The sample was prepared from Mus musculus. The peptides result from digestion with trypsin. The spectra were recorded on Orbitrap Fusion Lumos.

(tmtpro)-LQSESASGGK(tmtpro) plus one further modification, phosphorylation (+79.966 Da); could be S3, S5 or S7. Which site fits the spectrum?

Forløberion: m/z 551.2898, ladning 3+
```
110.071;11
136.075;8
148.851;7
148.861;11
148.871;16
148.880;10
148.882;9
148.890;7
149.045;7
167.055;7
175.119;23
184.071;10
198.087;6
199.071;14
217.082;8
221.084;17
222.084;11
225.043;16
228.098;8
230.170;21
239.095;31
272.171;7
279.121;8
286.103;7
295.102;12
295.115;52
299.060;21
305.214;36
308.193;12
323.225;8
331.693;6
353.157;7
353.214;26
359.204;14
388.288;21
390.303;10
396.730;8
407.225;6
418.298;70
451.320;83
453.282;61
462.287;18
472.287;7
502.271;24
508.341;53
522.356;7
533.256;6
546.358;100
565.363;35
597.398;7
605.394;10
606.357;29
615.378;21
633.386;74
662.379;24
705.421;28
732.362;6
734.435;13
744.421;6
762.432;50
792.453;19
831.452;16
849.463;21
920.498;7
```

With the modification on S7 there is a fit to y4 at 732.362, b5 at 849.463 and b6 at 920.498; with it on S5 there is not. Take b3 at 633.386, b4 at 762.432 and b5 at 849.463: this evidence fits S7 and not S3. The modified site is S7, giving (tmtpro)-LQSESAS(ph)GGK(tmtpro).

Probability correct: 99%
Ions assigned: int SE-18 (199.07) | int SE (217.08) | tag ion (305.21) | y5-98(2+) (353.21) | a1 (390.30) | y6-98(2+) (396.73) | b1 (418.30) | y1 (451.32) | y2 (508.34) | b2 (546.36) | y3 (565.36) | a3 (605.39) | b3-18 (615.38) | b3 (633.39) | y5-98 (705.42) | y4 (732.36) | a4 (734.44) | b4-18 (744.42) | b4 (762.43) | y6-98 (792.45) | b5-18 (831.45) | b5 (849.46) | b6 (920.50)